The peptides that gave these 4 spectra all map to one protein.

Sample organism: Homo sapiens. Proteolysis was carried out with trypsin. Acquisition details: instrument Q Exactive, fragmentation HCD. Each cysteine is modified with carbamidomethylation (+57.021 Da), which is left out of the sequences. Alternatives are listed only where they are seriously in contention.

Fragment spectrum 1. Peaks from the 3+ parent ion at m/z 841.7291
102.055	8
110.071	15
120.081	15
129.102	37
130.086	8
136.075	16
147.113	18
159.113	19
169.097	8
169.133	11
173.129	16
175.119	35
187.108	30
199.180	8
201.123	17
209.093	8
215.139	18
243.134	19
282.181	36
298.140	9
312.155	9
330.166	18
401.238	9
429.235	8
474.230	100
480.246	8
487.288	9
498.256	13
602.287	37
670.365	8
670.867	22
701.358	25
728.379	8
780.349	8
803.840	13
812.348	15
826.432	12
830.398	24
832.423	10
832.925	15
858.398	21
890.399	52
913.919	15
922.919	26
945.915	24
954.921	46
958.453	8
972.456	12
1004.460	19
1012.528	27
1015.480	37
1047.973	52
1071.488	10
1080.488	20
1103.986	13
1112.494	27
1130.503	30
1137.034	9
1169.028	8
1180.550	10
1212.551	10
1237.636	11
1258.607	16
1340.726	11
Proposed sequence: VSLESVEGVW(+31.99)M(+15.99)KDGQEVQPSDR, probability 90%
Explained peaks:
102.055	8 imm E
110.071	15 ?
120.081	15 ?
129.102	37 ?
130.086	8 ?
136.075	16 ?
147.113	18 ?
159.113	19 a2
169.097	8 b2-H2O
169.133	11 ?
173.129	16 int(SL-CO)
175.119	35 y1
187.108	30 b2
199.180	8 ?
201.123	17 int(SL)
209.093	8 ?
215.139	18 int(LE-CO)
243.134	19 int(LE)
282.181	36 b3-H2O
298.140	9 ?
312.155	9 int(SLE-H2O)
330.166	18 int(SLE)
401.238	9 a4
429.235	8 b4
474.230	100 y4
480.246	8 ?
487.288	9 ?
498.256	13 b5-H2O
602.287	37 y5
670.365	8 ?
670.867	22 ?
701.358	25 y6
728.379	8 ?
780.349	8 ?
803.840	13 y13-NH3^2
812.348	15 y13^2
826.432	12 ?
830.398	24 y7
832.423	10 ?
832.925	15 ?
858.398	21 y15-CH4SO^2
890.399	52 y15^2
913.919	15 ?
922.919	26 y16-CH4SO^2
945.915	24 y16-H2O^2
954.921	46 y16^2
958.453	8 y8
972.456	12 y17-CH4SO^2
1004.460	19 y17^2
1012.528	27 ?
1015.480	37 y9
1047.973	52 y18^2
1071.488	10 ?
1080.488	20 y19-CH4SO^2
1103.986	13 y19-NH3^2
1112.494	27 y19^2
1130.503	30 y10
1137.034	9 y20-CH4SO^2
1169.028	8 y20^2
1180.550	10 y21-CH4SO^2
1212.551	10 y21^2
1237.636	11 ?
1258.607	16 y11
1340.726	11 ?

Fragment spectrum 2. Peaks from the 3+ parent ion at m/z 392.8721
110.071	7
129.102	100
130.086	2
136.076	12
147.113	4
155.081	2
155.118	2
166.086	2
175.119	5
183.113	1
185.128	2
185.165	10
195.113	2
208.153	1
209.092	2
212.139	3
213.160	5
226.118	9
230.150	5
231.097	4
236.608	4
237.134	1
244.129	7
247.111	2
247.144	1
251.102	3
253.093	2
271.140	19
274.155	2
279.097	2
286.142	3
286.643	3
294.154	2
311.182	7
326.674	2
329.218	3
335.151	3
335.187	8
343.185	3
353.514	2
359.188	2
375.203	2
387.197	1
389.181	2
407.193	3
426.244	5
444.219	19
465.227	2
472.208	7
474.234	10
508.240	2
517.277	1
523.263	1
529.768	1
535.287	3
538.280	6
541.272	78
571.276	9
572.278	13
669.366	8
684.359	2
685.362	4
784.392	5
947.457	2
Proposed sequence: TKYDKPGRPD, probability 99%
Explained peaks:
110.071	7 ?
129.102	100 ?
130.086	2 ?
136.076	12 imm Y
147.113	4 ?
155.081	2 int(PG)
155.118	2 ?
166.086	2 ?
175.119	5 ?
183.113	1 ?
185.128	2 ?
185.165	10 ?
195.113	2 ?
208.153	1 ?
209.092	2 ?
212.139	3 b2-H2O
213.160	5 ?
226.118	9 ?
230.150	5 b2
231.097	4 y2
236.608	4 ?
237.134	1 ?
244.129	7 int(DK)
247.111	2 ?
247.144	1 ?
251.102	3 int(YD-CO)
253.093	2 ?
271.140	19 y5^2
274.155	2 ?
279.097	2 int(YD)
286.142	3 ?
286.643	3 ?
294.154	2 ?
311.182	7 int(PGR)
326.674	2 y6-NH3^2
329.218	3 ?
335.151	3 ?
335.187	8 y6^2
343.185	3 ?
353.514	2 ?
359.188	2 y9^3
375.203	2 b3-H2O
387.197	1 y3
389.181	2 ?
407.193	3 int(KYD)
426.244	5 ?
444.219	19 y4
465.227	2 y8-H2O^2
472.208	7 ?
474.234	10 y8^2
508.240	2 b4
517.277	1 ?
523.263	1 y5-H2O
529.768	1 y9-NH3^2
535.287	3 int(KYDK)
538.280	6 y9^2
541.272	78 y5
571.276	9 ?
572.278	13 ?
669.366	8 y6
684.359	2 ?
685.362	4 ?
784.392	5 y7
947.457	2 y8

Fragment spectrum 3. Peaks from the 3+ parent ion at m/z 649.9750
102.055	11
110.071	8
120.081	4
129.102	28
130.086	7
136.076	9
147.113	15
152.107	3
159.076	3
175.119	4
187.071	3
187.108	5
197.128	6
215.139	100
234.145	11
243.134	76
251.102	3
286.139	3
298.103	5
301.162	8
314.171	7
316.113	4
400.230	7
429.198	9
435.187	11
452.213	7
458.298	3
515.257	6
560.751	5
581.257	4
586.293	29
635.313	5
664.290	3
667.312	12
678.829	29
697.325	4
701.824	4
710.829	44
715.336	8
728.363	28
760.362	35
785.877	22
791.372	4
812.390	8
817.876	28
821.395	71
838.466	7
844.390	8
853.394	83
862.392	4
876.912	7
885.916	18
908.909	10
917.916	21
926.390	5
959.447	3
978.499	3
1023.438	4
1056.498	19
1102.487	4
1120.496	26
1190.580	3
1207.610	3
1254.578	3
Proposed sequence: LEADVSGRPPPTM(+15.99)EW(+31.99)SK, probability 85%
Explained peaks:
102.055	11 imm E
110.071	8 ?
120.081	4 ?
129.102	28 y1-H2O
130.086	7 y1-NH3
136.076	9 ?
147.113	15 y1
152.107	3 ?
159.076	3 int(AD-CO)
175.119	4 ?
187.071	3 int(AD)
187.108	5 int(VS)
197.128	6 ?
215.139	100 a2
234.145	11 y2
243.134	76 b2
251.102	3 ?
286.139	3 int(ADV)
298.103	5 int(EAD-H2O)
301.162	8 int(SGR)
314.171	7 b3
316.113	4 int(EAD)
400.230	7 int(VSGR)
429.198	9 b4
435.187	11 y3-NH3
452.213	7 y3
458.298	3 ?
515.257	6 ?
560.751	5 y9^2
581.257	4 y4
586.293	29 ?
635.313	5 y11-CH4SO^2
664.290	3 y5-CH4SO
667.312	12 y11^2
678.829	29 y12-CH4SO^2
697.325	4 ?
701.824	4 y12-H2O^2
710.829	44 y12^2
715.336	8 ?
728.363	28 y13-CH4SO^2
760.362	35 y13^2
785.877	22 y14-CH4SO^2
791.372	4 ?
812.390	8 ?
817.876	28 y14^2
821.395	71 y15-CH4SO^2
838.466	7 ?
844.390	8 y15-H2O^2
853.394	83 y15^2
862.392	4 y7-CH4SO
876.912	7 ?
885.916	18 y16-CH4SO^2
908.909	10 y16-H2O^2
917.916	21 y16^2
926.390	5 y7
959.447	3 y8-CH4SO
978.499	3 ?
1023.438	4 y8
1056.498	19 y9-CH4SO
1102.487	4 y9-H2O
1120.496	26 y9
1190.580	3 ?
1207.610	3 ?
1254.578	3 ?

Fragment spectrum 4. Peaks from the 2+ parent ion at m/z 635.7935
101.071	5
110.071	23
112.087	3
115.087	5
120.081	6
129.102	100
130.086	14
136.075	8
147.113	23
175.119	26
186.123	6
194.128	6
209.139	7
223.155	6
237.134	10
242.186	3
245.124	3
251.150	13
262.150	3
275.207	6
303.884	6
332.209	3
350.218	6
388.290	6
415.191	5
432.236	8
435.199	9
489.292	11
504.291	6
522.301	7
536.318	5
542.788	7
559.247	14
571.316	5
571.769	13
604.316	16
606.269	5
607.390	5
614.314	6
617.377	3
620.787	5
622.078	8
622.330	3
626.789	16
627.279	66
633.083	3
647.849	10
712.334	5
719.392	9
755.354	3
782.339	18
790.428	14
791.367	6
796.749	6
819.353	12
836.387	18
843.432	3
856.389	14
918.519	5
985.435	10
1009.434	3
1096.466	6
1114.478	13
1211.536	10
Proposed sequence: REEGSPYW(+3.99)SR, probability 90%
Explained peaks:
101.071	5 ?
110.071	23 ?
112.087	3 imm R-NH3
115.087	5 ?
120.081	6 ?
129.102	100 ?
130.086	14 ?
136.075	8 imm Y
147.113	23 ?
175.119	26 y1
186.123	6 ?
194.128	6 ?
209.139	7 ?
223.155	6 ?
237.134	10 ?
242.186	3 ?
245.124	3 y2-NH3
251.150	13 ?
262.150	3 y2
275.207	6 ?
303.884	6 ?
332.209	3 ?
350.218	6 ?
388.290	6 ?
415.191	5 b3
432.236	8 ?
435.199	9 y3-NH3
489.292	11 ?
504.291	6 ?
522.301	7 ?
536.318	5 ?
542.788	7 ?
559.247	14 b5
571.316	5 ?
571.769	13 ?
604.316	16 ?
606.269	5 ?
607.390	5 ?
614.314	6 ?
617.377	3 ?
620.787	5 ?
622.078	8 ?
622.330	3 ?
626.789	16 parent-H2O^2
627.279	66 parent-NH3^2
633.083	3 ?
647.849	10 ?
712.334	5 y5
719.392	9 ?
755.354	3 ?
782.339	18 y6-NH3
790.428	14 ?
791.367	6 a7
796.749	6 ?
819.353	12 b7
836.387	18 ?
843.432	3 ?
856.389	14 y7
918.519	5 ?
985.435	10 y8
1009.434	3 b8
1096.466	6 b9
1114.478	13 y9
1211.536	10 ?

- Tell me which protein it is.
  Titin (TTN, Q8WZ42).